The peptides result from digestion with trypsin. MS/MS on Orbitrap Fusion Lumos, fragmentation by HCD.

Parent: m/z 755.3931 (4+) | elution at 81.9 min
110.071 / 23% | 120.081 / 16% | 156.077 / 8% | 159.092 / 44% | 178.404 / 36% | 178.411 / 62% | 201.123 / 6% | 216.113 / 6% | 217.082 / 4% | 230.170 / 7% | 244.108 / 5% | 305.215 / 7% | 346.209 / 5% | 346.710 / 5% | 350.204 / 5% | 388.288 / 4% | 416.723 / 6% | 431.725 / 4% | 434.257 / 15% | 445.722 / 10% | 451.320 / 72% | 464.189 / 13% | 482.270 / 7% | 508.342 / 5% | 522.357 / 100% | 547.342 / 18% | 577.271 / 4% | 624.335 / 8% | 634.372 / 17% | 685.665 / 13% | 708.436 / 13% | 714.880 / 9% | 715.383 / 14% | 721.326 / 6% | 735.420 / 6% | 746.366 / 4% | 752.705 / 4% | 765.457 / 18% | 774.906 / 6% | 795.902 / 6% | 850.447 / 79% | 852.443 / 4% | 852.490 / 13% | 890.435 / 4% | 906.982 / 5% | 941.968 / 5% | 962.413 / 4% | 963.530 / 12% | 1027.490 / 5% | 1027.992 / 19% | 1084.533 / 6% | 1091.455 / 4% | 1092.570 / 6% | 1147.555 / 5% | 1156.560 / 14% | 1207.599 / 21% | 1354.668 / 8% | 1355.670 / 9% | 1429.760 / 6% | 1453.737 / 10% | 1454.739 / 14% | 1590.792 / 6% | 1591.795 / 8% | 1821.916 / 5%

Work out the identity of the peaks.
imm(H) = 110.071, imm(F) = 120.081, imm(W) = 159.092, LS internal = 201.123, GW-CO internal = 216.113, TD internal = 217.082, GW internal = 244.108, tag ion = 305.215, y3-NH3++ = 346.209, b1 = 434.257, y1 = 451.320, PGHGD internal = 464.189, y2 = 522.357, b2 = 547.342, PGHGDL internal = 577.271, b3 = 634.372, y3 = 708.436, y11++ = 714.880, y11++ iso1 = 715.383, b4 = 735.420, y4 = 765.457, b11++ = 795.902, b5 = 850.447, y5 = 852.490, b6 = 963.530, b16++ = 1027.490, b7 = 1092.570, b8 = 1207.599, b9 = 1354.668, b9 iso1 = 1355.670, b10 = 1453.737, b10 iso1 = 1454.739, b11 = 1590.792, b11 iso1 = 1591.795

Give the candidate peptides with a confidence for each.
(tmtpro)-ELSTDIEDFVHPGHGDLSGWAK(tmtpro), secure